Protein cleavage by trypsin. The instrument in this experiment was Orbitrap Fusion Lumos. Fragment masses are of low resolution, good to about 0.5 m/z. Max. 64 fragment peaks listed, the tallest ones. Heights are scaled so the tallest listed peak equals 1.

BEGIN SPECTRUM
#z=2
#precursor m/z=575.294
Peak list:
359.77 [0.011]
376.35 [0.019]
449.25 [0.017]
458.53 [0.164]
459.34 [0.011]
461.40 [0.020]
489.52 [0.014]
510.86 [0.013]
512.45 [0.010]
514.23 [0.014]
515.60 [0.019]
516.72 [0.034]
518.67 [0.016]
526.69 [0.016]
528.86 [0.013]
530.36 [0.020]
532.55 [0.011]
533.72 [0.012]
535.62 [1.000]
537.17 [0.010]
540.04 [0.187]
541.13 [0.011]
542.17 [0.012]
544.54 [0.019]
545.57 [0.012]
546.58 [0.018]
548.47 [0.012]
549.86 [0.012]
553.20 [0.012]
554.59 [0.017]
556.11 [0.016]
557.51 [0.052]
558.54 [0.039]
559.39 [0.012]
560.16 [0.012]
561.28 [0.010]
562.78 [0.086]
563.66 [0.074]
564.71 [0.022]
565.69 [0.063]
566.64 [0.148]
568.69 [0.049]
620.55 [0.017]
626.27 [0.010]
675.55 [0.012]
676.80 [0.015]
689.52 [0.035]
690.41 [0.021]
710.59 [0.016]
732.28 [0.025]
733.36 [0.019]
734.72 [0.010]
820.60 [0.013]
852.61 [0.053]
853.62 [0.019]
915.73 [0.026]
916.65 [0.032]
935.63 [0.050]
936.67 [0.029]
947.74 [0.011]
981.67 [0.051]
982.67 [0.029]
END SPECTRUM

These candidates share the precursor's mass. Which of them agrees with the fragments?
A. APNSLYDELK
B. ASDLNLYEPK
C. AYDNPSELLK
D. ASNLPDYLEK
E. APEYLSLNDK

The peptide is APEYLSLNDK (E).

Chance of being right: 99%
Annotation: 461.40: b_4 | 540.04: y_9++ | 566.64: prec-H2O++ | 689.52: y_6 | 852.61: y_7 | 853.62: y_7 M+1 | 981.67: y_8 | 982.67: y_8 M+1